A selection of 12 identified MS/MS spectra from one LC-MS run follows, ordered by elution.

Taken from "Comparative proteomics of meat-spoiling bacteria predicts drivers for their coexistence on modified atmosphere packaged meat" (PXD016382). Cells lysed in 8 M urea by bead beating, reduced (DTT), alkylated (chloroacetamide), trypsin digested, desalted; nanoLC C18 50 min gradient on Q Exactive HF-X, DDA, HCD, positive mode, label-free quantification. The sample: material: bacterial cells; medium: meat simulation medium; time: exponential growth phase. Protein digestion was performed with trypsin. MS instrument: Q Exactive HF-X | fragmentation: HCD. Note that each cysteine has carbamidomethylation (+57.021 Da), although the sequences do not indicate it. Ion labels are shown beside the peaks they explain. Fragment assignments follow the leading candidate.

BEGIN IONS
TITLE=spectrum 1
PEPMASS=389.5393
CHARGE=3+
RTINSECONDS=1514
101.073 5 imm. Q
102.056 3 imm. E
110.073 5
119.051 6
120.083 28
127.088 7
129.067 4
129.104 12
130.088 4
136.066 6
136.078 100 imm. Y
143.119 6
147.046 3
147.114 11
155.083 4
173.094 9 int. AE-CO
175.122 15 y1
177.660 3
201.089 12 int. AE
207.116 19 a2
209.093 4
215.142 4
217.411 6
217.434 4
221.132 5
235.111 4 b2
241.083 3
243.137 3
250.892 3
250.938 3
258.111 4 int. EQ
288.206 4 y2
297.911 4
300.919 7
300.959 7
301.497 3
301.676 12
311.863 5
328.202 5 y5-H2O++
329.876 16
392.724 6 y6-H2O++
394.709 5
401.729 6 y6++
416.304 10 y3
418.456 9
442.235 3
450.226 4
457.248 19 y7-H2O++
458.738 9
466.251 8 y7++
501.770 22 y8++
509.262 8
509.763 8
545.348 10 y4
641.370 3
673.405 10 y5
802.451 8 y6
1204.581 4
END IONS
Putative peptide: YAEEQEKIR via the M+1 peak (confidence 99%)

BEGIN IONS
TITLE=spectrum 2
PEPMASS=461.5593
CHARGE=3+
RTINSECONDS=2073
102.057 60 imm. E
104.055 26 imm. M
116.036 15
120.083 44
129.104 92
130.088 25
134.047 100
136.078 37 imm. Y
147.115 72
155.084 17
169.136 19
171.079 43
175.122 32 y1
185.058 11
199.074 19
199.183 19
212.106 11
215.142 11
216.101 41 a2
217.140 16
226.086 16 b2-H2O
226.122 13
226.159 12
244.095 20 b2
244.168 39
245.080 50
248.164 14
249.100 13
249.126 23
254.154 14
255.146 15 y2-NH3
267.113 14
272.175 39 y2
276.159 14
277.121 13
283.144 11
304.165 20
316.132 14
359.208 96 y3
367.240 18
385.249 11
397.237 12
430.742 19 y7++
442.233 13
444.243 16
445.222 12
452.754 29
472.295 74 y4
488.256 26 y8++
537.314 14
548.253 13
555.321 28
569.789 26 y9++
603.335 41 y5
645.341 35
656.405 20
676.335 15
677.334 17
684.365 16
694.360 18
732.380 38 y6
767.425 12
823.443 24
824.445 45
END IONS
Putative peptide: NEYDKEMLSPR via the M+1 peak (confidence 98%)

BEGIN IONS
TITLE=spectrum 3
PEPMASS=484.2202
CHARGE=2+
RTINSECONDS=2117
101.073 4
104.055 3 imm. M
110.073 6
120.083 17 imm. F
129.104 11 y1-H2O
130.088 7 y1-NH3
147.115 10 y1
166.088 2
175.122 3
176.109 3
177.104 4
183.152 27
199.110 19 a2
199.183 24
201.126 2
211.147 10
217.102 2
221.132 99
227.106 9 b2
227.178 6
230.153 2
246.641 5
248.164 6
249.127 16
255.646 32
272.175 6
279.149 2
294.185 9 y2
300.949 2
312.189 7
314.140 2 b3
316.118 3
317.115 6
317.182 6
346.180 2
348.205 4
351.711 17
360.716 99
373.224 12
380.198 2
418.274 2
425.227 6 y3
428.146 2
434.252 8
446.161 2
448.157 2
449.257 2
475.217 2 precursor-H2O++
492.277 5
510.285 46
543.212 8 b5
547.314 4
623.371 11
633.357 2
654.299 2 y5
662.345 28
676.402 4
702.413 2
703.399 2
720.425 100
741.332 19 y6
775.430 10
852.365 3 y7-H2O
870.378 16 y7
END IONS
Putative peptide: PESNDMFK (confidence 85%)
Termini: one end was not made by the enzyme

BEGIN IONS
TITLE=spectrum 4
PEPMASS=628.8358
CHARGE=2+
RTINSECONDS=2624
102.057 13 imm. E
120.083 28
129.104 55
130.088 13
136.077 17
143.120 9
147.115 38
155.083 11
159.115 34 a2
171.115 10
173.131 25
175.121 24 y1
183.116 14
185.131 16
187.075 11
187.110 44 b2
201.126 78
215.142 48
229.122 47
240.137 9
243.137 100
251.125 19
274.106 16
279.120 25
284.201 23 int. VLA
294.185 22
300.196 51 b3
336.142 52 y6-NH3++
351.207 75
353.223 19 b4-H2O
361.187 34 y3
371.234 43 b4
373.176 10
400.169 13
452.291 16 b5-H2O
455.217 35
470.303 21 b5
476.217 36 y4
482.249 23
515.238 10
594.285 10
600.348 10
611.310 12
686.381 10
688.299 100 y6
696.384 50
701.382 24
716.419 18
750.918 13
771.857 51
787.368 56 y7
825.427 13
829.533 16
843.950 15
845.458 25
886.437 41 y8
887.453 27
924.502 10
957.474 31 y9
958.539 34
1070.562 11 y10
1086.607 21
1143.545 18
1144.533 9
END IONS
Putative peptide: SVLAVVPDN[Deamidated]GER (confidence 99%)

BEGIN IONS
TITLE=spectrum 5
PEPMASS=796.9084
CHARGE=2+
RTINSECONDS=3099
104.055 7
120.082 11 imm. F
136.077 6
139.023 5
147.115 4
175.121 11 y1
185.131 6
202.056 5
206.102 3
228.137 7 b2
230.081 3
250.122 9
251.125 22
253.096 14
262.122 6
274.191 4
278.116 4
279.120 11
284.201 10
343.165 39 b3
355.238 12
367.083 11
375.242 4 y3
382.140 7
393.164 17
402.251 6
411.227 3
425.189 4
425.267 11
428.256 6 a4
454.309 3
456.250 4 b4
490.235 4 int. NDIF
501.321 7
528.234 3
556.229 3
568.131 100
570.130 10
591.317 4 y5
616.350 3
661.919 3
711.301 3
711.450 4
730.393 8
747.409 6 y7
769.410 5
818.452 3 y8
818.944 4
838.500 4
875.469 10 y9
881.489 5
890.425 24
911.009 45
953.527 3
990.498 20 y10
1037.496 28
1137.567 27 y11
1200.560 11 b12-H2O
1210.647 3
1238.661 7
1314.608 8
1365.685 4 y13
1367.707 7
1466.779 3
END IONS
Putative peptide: INDIFN[Deamidated]GAGVTDSIR (confidence 99%)

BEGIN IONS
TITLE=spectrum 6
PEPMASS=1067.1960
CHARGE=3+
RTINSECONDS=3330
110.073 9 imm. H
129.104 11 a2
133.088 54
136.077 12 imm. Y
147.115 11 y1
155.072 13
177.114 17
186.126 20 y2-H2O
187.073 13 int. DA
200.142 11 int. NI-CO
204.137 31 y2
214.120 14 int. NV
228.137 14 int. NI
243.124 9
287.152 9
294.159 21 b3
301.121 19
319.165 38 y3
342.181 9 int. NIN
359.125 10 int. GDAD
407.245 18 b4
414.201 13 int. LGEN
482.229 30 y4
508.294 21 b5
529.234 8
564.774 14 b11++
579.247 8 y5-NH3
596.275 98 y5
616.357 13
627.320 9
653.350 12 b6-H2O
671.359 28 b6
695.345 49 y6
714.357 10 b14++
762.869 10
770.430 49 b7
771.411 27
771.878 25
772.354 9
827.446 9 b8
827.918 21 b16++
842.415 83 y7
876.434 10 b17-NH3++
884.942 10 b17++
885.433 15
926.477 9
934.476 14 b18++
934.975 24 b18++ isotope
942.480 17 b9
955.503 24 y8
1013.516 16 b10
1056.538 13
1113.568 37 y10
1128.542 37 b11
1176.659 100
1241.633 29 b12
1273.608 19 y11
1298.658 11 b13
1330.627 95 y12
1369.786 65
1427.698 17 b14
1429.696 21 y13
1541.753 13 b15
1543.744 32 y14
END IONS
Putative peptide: VGHLTYVGDADLGENINVGCGTIFVNYDGK via the M+2 peak (confidence 99%)

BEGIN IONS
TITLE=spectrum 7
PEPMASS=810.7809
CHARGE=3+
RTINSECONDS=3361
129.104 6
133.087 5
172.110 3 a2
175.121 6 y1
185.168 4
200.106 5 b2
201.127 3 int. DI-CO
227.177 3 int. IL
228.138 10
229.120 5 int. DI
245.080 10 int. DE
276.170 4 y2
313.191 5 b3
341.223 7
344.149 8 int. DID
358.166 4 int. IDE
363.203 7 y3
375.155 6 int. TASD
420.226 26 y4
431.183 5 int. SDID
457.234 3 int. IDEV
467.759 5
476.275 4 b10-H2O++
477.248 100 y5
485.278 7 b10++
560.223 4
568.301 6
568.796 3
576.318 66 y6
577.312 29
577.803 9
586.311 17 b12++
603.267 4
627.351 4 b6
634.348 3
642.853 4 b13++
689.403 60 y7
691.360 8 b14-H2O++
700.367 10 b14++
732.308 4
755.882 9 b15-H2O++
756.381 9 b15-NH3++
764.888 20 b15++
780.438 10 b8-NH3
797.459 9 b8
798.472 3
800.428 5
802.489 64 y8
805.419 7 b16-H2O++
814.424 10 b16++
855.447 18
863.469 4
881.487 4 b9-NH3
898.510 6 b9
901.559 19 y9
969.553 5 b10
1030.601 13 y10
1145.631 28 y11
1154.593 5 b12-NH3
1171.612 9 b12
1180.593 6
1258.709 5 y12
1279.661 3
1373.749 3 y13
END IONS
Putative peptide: QALKDAGLTASDIDEVILVGGSTR via the M+1 peak (confidence 99%)

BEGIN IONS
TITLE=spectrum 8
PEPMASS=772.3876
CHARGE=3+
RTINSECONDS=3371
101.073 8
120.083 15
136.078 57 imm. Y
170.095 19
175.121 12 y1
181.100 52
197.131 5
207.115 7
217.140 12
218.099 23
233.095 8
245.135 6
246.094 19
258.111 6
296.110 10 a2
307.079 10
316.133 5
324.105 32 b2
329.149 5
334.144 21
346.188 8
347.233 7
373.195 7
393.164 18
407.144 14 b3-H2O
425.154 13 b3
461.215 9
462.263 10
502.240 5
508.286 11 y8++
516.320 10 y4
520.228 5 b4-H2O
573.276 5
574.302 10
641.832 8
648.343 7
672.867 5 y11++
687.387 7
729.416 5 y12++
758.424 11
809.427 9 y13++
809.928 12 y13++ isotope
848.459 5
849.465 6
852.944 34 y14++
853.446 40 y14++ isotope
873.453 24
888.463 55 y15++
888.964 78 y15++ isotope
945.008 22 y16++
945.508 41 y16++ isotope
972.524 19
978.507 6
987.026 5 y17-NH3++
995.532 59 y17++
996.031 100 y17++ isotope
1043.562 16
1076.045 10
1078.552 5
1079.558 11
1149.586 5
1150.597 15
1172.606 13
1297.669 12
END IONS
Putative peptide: YCTIASCITLDVERDELVR via the M+2 peak (confidence 99%)

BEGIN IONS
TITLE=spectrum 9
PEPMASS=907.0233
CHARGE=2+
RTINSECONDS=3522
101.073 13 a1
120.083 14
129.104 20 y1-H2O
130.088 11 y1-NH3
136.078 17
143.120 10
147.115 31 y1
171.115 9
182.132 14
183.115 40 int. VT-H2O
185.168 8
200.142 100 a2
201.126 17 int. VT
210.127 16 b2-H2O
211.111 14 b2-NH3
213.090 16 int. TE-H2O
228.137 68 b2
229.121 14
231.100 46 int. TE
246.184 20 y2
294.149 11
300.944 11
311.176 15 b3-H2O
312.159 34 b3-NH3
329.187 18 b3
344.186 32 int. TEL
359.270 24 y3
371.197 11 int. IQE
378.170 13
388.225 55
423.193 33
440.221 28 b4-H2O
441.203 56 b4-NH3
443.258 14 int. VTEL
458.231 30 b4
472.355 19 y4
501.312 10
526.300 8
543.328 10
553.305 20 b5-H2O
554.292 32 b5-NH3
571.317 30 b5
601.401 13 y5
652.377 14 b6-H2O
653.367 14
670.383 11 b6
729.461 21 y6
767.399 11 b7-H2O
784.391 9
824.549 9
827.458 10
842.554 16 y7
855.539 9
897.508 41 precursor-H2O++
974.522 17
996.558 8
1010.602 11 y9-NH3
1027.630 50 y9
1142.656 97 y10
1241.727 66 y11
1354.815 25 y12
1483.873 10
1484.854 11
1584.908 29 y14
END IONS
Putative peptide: QVTELVDGQIQELLVK via the M+1 peak (confidence 99%)

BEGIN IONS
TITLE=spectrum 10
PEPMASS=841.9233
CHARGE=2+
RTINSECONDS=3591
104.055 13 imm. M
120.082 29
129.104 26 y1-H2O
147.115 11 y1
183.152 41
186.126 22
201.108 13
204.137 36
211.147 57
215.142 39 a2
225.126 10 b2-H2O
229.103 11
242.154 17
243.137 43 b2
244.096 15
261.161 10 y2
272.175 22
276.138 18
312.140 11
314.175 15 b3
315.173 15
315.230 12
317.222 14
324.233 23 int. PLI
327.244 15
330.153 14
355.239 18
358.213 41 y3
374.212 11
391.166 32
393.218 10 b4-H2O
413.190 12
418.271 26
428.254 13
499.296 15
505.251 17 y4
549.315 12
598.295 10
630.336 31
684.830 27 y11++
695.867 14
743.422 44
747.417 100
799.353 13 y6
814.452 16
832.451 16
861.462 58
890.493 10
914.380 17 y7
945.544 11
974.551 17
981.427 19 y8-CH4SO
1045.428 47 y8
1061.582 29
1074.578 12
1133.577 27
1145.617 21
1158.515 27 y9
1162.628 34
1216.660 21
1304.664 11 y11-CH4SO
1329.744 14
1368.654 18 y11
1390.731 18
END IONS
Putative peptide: ELAPLIMDYMM[Oxidation]PNK via the M+1 peak (confidence 85%)

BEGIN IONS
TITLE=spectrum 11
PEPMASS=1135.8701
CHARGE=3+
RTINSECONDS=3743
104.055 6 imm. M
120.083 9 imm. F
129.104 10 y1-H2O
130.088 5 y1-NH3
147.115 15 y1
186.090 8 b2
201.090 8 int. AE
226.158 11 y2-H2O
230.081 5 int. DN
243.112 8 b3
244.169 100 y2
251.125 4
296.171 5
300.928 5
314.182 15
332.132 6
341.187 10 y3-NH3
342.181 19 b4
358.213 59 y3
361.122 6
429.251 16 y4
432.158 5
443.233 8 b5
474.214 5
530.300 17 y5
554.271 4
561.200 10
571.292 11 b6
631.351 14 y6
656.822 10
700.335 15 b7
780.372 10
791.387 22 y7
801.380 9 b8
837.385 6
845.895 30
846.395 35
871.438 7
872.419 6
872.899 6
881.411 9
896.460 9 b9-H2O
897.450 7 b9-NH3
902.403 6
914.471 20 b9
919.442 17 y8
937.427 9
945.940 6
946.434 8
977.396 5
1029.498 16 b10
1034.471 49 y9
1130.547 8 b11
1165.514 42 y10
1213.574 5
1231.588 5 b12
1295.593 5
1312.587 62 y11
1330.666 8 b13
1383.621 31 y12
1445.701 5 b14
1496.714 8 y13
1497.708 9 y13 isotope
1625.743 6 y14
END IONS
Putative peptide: GQGVTQETLDTTVDNM[Oxidation]AELAFMDQCTTANPK via the M+3 peak (confidence 90%)

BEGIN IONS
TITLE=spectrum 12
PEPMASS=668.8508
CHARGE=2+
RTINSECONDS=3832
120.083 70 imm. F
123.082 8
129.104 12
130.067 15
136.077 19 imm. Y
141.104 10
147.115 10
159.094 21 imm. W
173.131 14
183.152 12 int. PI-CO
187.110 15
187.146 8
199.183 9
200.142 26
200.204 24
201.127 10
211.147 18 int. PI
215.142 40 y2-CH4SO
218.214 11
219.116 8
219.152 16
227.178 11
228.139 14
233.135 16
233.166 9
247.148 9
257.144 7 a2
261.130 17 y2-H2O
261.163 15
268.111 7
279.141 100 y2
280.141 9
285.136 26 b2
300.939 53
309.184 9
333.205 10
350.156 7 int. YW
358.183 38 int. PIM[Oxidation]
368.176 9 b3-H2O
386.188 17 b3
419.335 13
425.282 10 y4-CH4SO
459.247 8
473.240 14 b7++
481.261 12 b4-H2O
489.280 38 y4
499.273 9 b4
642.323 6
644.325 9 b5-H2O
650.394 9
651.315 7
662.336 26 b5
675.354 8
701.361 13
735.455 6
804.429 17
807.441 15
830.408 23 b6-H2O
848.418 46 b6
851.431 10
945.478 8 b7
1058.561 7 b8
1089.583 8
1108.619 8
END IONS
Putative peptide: FHTIYWPIM[Oxidation]L (confidence 99%)
Termini: one end was not made by the enzyme